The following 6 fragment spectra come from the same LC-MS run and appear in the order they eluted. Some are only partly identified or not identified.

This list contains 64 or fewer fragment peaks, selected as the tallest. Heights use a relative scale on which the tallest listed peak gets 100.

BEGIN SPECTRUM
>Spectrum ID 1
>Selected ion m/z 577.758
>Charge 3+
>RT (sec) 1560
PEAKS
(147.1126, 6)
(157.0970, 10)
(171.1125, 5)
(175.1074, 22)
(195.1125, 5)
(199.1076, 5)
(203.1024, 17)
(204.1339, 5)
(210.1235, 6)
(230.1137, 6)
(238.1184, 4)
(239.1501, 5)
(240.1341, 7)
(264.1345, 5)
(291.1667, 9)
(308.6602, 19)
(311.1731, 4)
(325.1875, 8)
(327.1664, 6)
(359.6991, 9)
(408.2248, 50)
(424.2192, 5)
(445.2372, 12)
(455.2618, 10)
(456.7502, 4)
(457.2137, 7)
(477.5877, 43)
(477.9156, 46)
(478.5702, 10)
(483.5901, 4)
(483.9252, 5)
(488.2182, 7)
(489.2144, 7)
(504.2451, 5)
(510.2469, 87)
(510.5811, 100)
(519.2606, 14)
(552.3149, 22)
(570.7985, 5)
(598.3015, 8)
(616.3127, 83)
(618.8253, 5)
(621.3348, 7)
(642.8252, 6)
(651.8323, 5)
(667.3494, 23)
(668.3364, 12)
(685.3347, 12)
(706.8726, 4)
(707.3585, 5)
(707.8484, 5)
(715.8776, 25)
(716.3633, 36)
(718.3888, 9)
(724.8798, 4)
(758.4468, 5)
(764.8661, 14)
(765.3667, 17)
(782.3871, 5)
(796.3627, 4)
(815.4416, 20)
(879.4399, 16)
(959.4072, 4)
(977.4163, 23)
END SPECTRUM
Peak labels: -
Proposed peptide: unassigned

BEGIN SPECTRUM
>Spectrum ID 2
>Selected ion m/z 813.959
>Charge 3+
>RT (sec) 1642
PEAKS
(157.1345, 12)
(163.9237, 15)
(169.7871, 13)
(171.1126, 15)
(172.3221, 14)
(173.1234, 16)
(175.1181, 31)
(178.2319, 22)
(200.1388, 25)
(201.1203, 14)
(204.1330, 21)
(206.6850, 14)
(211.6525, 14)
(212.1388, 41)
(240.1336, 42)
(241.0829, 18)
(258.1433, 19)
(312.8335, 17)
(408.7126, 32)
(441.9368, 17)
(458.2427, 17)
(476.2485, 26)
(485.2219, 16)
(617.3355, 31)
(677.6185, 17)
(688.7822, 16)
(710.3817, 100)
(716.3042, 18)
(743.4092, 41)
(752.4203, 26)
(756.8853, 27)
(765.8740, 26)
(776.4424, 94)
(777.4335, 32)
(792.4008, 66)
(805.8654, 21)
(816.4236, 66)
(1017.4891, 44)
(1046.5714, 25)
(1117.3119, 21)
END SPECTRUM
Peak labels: -
Proposed peptide: no peptide assigned

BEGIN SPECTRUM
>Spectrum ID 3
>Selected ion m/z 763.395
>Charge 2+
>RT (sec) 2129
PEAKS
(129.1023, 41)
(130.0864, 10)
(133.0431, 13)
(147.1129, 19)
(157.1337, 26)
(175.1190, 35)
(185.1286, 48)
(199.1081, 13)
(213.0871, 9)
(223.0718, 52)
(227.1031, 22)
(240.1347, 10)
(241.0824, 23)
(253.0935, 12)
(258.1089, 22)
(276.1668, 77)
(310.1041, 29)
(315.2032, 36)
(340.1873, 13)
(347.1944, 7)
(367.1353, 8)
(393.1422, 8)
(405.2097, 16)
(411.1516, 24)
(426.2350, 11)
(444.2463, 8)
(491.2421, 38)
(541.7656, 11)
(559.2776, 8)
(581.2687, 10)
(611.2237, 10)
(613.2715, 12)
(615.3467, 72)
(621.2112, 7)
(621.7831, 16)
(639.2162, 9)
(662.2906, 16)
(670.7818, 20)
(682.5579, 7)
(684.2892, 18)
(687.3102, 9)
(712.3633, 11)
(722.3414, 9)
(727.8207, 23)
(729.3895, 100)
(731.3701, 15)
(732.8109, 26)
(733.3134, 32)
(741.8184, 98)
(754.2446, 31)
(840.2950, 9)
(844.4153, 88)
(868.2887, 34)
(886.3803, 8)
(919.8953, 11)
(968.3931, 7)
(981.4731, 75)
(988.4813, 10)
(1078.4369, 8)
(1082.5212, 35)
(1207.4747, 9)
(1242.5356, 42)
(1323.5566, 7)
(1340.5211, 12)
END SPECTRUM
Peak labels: -
Proposed peptide: no peptide assigned

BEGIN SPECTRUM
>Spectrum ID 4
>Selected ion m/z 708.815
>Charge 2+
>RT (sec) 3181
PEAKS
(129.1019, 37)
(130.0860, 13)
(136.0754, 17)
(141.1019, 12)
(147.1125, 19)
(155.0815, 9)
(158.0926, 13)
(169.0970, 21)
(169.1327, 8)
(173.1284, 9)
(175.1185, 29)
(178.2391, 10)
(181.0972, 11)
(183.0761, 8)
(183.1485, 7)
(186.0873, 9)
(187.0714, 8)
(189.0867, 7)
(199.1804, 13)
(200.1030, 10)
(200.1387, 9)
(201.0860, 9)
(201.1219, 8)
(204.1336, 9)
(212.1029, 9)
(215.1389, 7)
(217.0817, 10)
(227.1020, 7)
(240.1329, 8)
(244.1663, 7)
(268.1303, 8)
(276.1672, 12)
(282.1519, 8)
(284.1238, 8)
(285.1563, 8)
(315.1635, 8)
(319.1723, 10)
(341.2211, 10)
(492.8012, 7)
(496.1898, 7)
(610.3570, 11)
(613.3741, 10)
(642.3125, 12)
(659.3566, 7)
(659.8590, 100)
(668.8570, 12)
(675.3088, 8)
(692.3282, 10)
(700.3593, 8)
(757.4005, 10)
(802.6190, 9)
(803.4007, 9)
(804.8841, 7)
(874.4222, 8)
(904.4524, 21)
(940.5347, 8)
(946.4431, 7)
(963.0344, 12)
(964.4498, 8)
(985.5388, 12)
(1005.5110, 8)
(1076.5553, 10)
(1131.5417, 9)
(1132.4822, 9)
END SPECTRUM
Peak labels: -
Proposed peptide: no reliable match

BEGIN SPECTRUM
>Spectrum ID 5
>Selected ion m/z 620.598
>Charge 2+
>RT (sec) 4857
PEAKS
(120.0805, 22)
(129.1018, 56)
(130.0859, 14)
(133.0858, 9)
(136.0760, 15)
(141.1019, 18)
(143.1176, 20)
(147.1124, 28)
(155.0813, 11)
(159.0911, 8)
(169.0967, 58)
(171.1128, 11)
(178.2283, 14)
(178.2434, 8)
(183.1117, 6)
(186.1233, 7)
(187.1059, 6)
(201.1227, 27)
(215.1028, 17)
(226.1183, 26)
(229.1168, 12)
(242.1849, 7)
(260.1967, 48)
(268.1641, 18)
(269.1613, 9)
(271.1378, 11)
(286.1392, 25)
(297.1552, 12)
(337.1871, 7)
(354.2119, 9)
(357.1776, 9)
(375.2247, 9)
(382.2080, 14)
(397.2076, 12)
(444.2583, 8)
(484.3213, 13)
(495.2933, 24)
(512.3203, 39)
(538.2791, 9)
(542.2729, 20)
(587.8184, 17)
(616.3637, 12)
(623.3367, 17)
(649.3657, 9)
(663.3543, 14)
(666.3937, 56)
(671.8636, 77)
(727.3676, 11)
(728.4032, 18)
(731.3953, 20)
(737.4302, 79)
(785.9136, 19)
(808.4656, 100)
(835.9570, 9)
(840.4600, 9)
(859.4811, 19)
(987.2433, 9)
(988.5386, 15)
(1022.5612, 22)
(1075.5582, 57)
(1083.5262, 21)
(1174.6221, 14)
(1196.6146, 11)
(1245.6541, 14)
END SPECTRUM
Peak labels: -
Proposed peptide: unassigned

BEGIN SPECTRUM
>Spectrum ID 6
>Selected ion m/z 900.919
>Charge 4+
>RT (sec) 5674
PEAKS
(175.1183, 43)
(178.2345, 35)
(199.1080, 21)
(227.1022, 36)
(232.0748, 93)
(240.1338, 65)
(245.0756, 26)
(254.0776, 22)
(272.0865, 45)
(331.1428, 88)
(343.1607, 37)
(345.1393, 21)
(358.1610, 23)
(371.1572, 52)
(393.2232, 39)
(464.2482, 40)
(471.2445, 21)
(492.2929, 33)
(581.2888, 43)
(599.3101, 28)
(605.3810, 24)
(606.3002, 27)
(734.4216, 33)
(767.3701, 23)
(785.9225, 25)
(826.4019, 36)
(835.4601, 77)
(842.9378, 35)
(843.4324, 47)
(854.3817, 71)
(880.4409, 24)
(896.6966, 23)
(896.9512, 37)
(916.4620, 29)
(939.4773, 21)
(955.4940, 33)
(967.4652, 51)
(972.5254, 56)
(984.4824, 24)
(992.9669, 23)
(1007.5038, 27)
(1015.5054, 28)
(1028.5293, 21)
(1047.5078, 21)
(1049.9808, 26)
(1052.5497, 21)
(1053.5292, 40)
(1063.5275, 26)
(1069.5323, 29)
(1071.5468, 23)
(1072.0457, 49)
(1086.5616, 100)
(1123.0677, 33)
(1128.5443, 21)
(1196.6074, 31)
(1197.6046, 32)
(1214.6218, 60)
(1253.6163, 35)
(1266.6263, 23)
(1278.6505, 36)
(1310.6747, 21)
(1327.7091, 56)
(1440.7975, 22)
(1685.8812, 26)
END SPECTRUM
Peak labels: -
Proposed peptide: no reliable match
Seems to contain ions of: AC[+57.0215]VIHGTDLKDFTSEQIDEILQNHTEIVFAR [z=4] - 175.1183 is y1, 232.0748 is b2, 331.1428 is b3, 393.2232 is y3, 492.2929 is y4, 581.2888 is b5, 605.3810 is y5, 734.4216 is y6, 854.3817 is b8, 967.4652 is b9, 972.5254 is y8, 1086.5616 is y9, 1214.6218 is y10, 1327.7091 is y11, 1440.7975 is y12

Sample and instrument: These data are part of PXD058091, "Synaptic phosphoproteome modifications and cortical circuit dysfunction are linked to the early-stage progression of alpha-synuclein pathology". Sample origin: Mus musculus. Recorded for this sample: strain: C57; material: sensorimotor cortex homogenate; treatment: alpha-synuclein preformed fibrils; time: 3 months post-injection; extract: phosphopeptide enrichment (PolyMAC). Proteins were cut into peptides with trypsin. MS/MS on Orbitrap Fusion Lumos, fragmentation by HCD.